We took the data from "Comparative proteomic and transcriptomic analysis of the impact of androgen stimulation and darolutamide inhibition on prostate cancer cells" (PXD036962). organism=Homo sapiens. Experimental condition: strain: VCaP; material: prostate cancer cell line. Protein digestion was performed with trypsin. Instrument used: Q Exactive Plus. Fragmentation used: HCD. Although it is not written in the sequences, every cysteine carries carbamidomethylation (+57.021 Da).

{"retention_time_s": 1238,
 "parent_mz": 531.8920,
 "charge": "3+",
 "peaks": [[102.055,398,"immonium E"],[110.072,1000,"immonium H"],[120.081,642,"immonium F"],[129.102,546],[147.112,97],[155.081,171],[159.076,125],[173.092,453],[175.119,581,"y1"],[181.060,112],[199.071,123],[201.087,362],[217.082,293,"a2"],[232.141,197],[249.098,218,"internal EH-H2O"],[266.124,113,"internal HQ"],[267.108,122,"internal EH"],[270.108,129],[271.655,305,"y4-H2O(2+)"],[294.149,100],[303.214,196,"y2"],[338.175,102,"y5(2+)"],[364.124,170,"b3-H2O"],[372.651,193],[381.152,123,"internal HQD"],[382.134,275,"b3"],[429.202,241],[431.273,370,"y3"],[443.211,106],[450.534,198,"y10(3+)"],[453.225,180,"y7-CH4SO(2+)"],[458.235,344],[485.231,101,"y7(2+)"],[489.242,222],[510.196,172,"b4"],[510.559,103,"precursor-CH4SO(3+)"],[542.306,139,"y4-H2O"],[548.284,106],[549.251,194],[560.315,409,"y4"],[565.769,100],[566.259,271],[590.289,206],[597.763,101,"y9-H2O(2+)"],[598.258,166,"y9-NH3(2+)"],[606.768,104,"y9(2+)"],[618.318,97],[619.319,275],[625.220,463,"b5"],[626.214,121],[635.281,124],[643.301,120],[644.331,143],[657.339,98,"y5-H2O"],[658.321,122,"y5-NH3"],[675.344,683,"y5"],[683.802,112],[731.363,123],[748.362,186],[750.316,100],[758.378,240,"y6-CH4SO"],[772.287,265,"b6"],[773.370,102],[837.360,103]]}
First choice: DEHQDFM[+15.9949]DEQKR, near certain
Error: +1.0 ppm
Share of listed intensity explained: 58%
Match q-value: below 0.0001
Organism: Homo sapiens
Neutral mass: 1592.654 Da